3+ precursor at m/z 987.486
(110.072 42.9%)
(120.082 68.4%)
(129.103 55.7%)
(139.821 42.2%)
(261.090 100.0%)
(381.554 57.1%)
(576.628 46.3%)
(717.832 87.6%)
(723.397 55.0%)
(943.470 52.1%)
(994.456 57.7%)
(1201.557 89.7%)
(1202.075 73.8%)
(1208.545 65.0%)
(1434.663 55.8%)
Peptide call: MELEGLTIKPEAVDPEDVEMLEDMVK, low, 60%; alternatively something else, low, 40%
Identified fragments: y1-H2O at 129.103; b2 at 261.090; y12 2+ at 717.832; y8 at 994.456; y10 at 1208.545; y12 at 1434.663

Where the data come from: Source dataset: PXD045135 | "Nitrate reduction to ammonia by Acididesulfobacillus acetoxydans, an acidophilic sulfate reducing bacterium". The origin of the sample is Acididesulfobacillus acetoxydans. The sample: strain: DSM 29876; material: cells; medium: anoxic basal medium with glycerol and yeast extract; time: mid-exponential phase; treatment: nitrate as electron acceptor (20 mM nitrate). Proteolysis was carried out with trypsin. Instrument = Orbitrap Exploris 480; fragmentation = HCD.